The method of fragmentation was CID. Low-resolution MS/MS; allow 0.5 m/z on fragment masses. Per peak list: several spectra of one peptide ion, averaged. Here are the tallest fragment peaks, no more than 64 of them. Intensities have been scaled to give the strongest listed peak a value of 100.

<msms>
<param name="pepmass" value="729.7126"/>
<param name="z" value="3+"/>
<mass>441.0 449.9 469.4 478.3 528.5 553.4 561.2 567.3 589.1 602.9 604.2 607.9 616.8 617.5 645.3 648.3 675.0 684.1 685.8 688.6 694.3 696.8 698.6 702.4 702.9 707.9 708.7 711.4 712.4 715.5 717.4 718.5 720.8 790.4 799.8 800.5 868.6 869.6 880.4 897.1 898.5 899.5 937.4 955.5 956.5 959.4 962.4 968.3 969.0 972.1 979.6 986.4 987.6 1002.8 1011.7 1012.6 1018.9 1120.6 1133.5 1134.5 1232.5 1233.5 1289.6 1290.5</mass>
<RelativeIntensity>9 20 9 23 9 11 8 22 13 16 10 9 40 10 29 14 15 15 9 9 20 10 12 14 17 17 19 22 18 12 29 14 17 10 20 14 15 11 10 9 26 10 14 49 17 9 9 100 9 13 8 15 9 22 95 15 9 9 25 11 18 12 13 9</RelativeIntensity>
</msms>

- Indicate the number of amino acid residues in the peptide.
  21 residues long.

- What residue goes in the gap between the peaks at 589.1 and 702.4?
  The two peaks differ by 113.3; this matches leucine or isoleucine (L/I), residue mass 113.1.

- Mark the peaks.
  y5 589.1, y6 702.4, y8 898.5, y8 2+ 449.9, y9 955.5, b10 986.4, b11 1133.5, b11 2+ 567.3, b12 1232.5, b12 2+ 616.8, b13 1289.6, b13 2+ 645.3, b17 2+ 868.6, b19 2+ 968.3, b20 2+ 1011.7, y8-H2O 880.4, y13 2+ or b14 2+ 694.3, y8 iso1 899.5, y9 iso1 956.5, b10 iso1 987.6, b11 iso1 1134.5, b12 iso1 1233.5, b13 iso1 1290.5

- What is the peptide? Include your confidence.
  VGAPLTDFANFVGPVIHQASF - almost certain

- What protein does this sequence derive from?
  Probable delta-1-pyrroline-5-carboxylate dehydrogenase (SPBC24C6.04, O74766), residues 362 to 382.